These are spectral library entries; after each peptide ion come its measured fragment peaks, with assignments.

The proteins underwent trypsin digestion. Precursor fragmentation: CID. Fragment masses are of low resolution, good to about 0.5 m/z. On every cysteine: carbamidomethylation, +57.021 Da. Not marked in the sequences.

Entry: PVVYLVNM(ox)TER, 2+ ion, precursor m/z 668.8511
765.01 [100.0] [y6] 656.39 [88.4] 602.06 [62.4] 572.06 [58.7] [b5]
657.45 [53.8] 659.75 [53.4] [precursor-H2O++] 430.99 [53.1] 1041.22 [49.5] [y8]
600.36 [48.7] 651.23 [44.8] 589.20 [41.4] 636.84 [39.5]
660.85 [34.7] 1140.27 [34.3] [y9] 459.02 [33.6] [b4] 878.21 [33.1] [y7]
642.75 [32.3] 1042.23 [31.7] [y8 iso1] 804.16 [31.3] 296.05 [30.3] [b3]
766.03 [29.5] [y6 iso1] 648.88 [29.0] 1141.29 [28.1] [y9 iso1] 428.99 [27.8]
879.16 [27.4] 629.39 [26.8] 652.86 [26.2] 603.13 [26.1]
573.06 [25.1] [b5 iso1] 429.91 [24.5] 647.50 [23.3] 652.01 [23.0]
788.26 [21.4] 650.10 [21.2] 658.76 [21.1] 613.00 [20.0]
476.12 [19.5] 475.01 [19.4] 628.44 [18.8] 641.67 [18.6]
544.20 [18.5] 633.29 [17.7] 787.07 [17.6] 654.74 [17.1]
405.01 [16.7] [y3] 541.56 [16.1] 643.44 [15.9] 634.25 [15.1]
731.59 [14.6] 581.33 [13.9] 653.99 [13.9] 608.99 [13.9]
645.13 [13.3] 662.29 [13.0] 1142.28 [12.7] 880.24 [12.6]
342.93 [12.1] 340.90 [11.9] 460.14 [11.8] [b4 iso1] 718.94 [11.8]
576.17 [11.5] 623.22 [11.4] 766.98 [11.3] 552.07 [10.9] [y4]
Certainty: 0.98

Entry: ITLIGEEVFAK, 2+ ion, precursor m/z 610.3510
942.18 [100.0] 279.00 [97.4] 779.12 [89.6] [y7] 943.17 [53.6]
441.95 [53.3] 601.76 [43.4] 780.16 [37.1] [y7 iso1] 354.93 [34.7]
794.71 [32.7] 529.97 [29.5] 600.76 [26.4] 310.12 [25.1] [b3-H2O]
925.18 [25.0] 593.04 [21.3] [y5] 892.21 [20.0] [y8] 503.31 [19.5] [y9++]
794.01 [19.3] 1005.23 [17.6] [y9] 441.10 [16.0] [b4] 1006.26 [13.8] [y9 iso1]
653.25 [13.6] 280.05 [13.1] 781.08 [12.6] 413.21 [12.5]
590.30 [11.5] 602.58 [11.2] 365.09 [10.8] [y3] 893.23 [10.7] [y8 iso1]
563.79 [10.7] 516.67 [10.6] 355.90 [10.6] 442.92 [10.5]
944.25 [10.2] 594.19 [9.9] [y5 iso1] 771.29 [9.8] 926.21 [8.9]
562.81 [8.3] 924.22 [8.2] 589.29 [8.0] 722.08 [7.6] [y6]
795.76 [7.3] 328.08 [7.2] [b3] 595.95 [7.2] 767.98 [7.0]
588.28 [7.0] 763.24 [6.9] 762.17 [6.7] [y7-NH3] 772.44 [6.6]
215.07 [6.5] 598.97 [6.5] 592.16 [6.4] 709.04 [6.1]
823.11 [6.0] 583.43 [5.9] 710.04 [5.9] 543.61 [5.9]
512.14 [5.7] 785.94 [5.6] 553.68 [5.5] [y10++] 586.53 [5.5]
520.19 [5.5] 530.89 [5.5] 266.93 [5.4] 504.35 [5.2]
Certainty: 0.99